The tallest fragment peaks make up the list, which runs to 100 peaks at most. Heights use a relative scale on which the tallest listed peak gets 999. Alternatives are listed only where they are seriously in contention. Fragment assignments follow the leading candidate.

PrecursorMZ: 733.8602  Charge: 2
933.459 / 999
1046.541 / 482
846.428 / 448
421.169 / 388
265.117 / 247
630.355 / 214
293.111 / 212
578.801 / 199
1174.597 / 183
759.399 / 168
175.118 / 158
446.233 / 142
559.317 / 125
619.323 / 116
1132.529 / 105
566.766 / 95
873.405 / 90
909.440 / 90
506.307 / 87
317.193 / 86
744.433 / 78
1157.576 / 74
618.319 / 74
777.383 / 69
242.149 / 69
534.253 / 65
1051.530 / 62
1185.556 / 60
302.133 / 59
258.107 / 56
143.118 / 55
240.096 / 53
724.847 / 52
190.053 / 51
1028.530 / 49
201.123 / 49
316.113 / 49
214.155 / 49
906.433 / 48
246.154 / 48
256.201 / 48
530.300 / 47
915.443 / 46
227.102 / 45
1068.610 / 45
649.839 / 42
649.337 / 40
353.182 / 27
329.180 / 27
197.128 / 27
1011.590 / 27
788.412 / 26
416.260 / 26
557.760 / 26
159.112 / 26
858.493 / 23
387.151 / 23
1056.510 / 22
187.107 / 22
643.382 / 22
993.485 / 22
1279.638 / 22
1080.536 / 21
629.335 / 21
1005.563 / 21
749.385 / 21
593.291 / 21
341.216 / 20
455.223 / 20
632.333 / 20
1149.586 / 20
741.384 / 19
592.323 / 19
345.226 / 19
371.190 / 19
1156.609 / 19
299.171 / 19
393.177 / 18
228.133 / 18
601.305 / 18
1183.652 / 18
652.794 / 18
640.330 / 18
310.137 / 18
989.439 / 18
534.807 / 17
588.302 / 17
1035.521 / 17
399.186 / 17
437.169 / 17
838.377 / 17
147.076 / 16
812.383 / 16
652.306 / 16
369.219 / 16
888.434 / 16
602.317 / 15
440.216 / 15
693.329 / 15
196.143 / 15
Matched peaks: y1 175.118, int LS 201.123, int QL-CO 214.155, int EQ-H2O 240.096, int QL 242.149, y2 246.154, int EQ 258.107, a2 265.117, b2 293.111, y3 317.193, int QLS 329.180, int EQL-H2O 353.182, int EQL 371.190, a3 393.177, b3 421.169, y4 446.233, b4 534.253, y5 559.317, y11-H2O++ 578.801, y6 630.355, prec-H2O++ 724.847, y7-H2O 741.384, y7 759.399, y8 846.428, y9-H2O 915.443, y9 933.459, y10-H2O 1028.530, y10 1046.541, y11-NH3 1157.576, y11 1174.597
Possible identities:
1. YEQLSSEALEAAR (99%)
PTMs: none
Elemental formula: C62H99N17O24
Theoretical neutral mass: 1465.7049 Da
Mass error: +0.7 ppm
Cleavages seen: 11 of 12
Residues whose order the peaks leave open: Y1-E2

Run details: Sample: Homo sapiens. Recorded for this sample: run type: fraction series; strain: Jurkat; material: cell lysate; extract: ubiquitinated peptides (COFRADIC enrichment); method: Q Exactive. Fragmentation mode: HCD.